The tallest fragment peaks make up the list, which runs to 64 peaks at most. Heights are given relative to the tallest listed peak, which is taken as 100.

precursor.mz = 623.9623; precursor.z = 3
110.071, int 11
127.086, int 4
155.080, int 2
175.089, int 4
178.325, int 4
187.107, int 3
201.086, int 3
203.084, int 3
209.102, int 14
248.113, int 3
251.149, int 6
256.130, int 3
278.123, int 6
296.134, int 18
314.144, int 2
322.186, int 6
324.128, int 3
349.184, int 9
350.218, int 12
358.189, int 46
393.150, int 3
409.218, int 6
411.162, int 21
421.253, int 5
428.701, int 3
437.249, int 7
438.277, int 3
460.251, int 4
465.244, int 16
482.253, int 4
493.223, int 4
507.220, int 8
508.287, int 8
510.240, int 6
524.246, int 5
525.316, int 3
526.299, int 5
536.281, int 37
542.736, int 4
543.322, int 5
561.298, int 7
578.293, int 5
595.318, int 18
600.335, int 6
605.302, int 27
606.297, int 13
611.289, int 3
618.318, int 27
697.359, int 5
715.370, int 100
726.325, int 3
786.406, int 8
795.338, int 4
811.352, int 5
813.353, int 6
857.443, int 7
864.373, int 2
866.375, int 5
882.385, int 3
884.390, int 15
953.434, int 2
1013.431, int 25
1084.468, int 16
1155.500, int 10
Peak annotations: 460.25 (y4), 561.30 (y5), 618.32 (y6), 715.37 (y7), 358.19 (y7^2), 786.41 (y8), 857.44 (y9), 203.08 (b2), 611.29 (b6), 726.33 (b7), 813.35 (b8), 884.39 (b9), 1013.43 (b10), 507.22 (b10^2), 1084.47 (b11), 542.74 (b11^2), 1155.50 (b12), 697.36 (y7-18), 349.18 (y7-18^2), 795.34 (b8-18), 866.38 (b9-18), 175.09 (a2), 127.09 (int. PG-28), 155.08 (int. PG), 201.09 (int. AE), 256.13 (int. PGT), 278.12 (int. GHT-18), 296.13 (int. GHT), 409.22 (int. IGHT), 411.16 (int. GHTD), 525.32 (int. PGTIR), 110.07 (immonium H)
Best candidate: AMIGHTDSAEAAPGTIRGD, probability 99%
PTMs: none | Chemical formula: C76H124N24O29S | Calculated mass: 1868.8687 Da | Precursor mass error: -1.9 ppm | Intensity explained: 61% | Backbone bonds with an ion: 11 of 18 | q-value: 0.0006 | Protein match: Nucleoside diphosphate kinase, mitochondrial (NME4, O00746) | Residues: 122-140 | Species: Homo sapiens | Measured neutral mass: 1868.865 Da | Order taken from the database: A1-M2, I3-T6, I16-D19

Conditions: Sample: Homo sapiens. The sample: strain: HEK293T; material: cells; treatment: bait: NME4. Proteolytic enzyme: trypsin. How were the spectra acquired? On Q Exactive HF, using HCD.